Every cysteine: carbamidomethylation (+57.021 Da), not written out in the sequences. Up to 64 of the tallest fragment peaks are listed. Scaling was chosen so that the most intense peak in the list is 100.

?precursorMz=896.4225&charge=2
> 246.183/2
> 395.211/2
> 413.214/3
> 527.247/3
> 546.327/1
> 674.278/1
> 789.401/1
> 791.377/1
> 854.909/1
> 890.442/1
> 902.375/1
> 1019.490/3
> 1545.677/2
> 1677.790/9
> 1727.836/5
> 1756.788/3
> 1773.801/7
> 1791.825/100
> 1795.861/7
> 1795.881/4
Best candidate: NPSLDM[Oxidation]VETDEEAVVK
Certainty: fairly high
Modifications: oxidation on M6
Formula: C74H122N18O31S
Calculated mass: 1790.8244 Da
Matched intensity: 77%
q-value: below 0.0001
Protein match: Uncharacterized protein (Amuc_1099, B2UR40)
Residues: 233-248
Taxon: Akkermansia muciniphila
Neutral mass: 1790.830 Da
Annotation: 246.18 (y(2)), 527.25 (b(5)), 674.28 (b(6)), 789.40 (y(7)), 890.44 (y(8)), 902.38 (b(8)), 1019.49 (y(9)), 1677.79 (y(15)), 1791.83 (prec)

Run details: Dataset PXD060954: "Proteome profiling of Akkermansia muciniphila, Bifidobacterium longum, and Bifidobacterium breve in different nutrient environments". Sampled organism(s): Akkermansia muciniphila ATCC BAA-835. The digest was prepared with trypsin. Instrument | timsTOF Pro.